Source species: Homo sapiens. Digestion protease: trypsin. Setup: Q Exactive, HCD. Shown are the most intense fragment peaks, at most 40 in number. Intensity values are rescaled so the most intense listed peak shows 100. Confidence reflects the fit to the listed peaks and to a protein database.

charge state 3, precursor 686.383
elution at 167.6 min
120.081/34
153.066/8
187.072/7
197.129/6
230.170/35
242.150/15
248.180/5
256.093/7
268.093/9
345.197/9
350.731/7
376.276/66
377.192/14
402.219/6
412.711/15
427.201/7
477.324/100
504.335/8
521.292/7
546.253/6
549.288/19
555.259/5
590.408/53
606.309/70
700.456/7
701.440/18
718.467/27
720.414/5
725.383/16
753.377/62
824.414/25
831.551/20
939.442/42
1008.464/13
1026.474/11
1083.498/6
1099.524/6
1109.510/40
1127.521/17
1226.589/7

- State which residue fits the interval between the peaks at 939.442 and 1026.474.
  Observed difference: 87.032. Matching residue: serine (S). Residue mass: 87.032.

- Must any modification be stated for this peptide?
  Yes. To be listed: a TMT 6/10/11-plex tag on the N-terminus and a TMT 6/10/11-plex tag on K15.

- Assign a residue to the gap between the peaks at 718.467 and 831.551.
  The two peaks differ by 113.084; this matches leucine or isoleucine (L/I), residue mass 113.084.

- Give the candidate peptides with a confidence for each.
  - [TMT6plex]-DGFGFADSTVLQLTK[TMT6plex] (confidence 99%)

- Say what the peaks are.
  477.324 (y2), 606.309 (b4), 376.276 (y1), 753.377 (b5), 590.408 (y3), 939.442 (b7), 1109.510 (b9-H2O), 230.170 (whole tag), 120.081 (F immonium), 718.467 (y4), 824.414 (b6), 831.551 (y5), 549.288 (b3), 701.440 (y4-NH3), 1127.521 (b9), 725.383 (a5), 242.150 (internal LQ), 1008.464 (b8-H2O), 1026.474 (b8), 345.197 (b1), 187.072 (internal AD), 350.731 (y4-H2O(2+)), 521.292 (a3), 700.456 (y4-H2O), 1226.589 (b10), 402.219 (b2), 1099.524 (a9)

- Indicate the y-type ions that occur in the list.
  y1, y2, y3, y4 and y5.

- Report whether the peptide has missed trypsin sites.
  Zero.